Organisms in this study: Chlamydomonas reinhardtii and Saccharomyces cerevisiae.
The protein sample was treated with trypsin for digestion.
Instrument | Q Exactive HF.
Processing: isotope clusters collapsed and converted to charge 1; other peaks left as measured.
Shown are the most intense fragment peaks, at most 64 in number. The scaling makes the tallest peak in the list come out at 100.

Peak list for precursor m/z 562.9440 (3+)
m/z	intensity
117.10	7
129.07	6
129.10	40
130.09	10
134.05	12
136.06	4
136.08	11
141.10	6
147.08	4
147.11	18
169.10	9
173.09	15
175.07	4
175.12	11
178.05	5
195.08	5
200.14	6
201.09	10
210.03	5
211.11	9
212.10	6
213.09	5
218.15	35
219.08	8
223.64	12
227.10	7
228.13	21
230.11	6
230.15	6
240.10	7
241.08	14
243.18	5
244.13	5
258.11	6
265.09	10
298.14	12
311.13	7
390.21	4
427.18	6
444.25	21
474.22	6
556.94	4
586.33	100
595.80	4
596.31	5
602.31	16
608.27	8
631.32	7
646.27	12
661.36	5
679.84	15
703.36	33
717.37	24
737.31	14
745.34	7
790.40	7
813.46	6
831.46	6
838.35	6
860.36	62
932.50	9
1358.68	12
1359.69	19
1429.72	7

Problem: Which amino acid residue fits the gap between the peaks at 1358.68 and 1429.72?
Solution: The match is alanine (A): gap 71.04, residue mass 71.04.

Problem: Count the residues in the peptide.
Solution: 16 residues.

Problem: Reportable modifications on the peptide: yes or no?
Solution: No, none.

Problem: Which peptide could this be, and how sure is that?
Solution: QEAPAEETKTSAPEAK - 0.99

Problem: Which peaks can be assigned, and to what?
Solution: 147.11 [y1], 218.15 [y2], 444.25 [y4], 602.31 [y6], 703.36 [y7], 831.46 [y8], 932.50 [y9], 595.80 [y11++], 631.32 [y12++], 1358.68 [y13], 679.84 [y13++], 1429.72 [y14], 258.11 [b2], 129.10 [y1-H2O], 130.09 [y1-NH3], 200.14 [y2-H2O], 813.46 [y8-H2O], 240.10 [b2-H2O], 241.08 [b2-NH3], 311.13 [b3-H2O], 608.27 [b6-H2O], 737.31 [b7-H2O], 838.35 [b8-H2O], 230.11 [a2], 556.94 [p-H2O+++], 298.14 [int. EAP], 427.18 [int. PAEE], 1359.69 [y13 13C]

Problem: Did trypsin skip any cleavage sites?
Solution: n = 1; after K9.

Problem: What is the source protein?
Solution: Dihydrolipoyllysine-residue acetyltransferase component of pyruvate dehydrogenase complex, mitochondrial (LAT1, P12695, Saccharomyces cerevisiae), residues 148 to 163.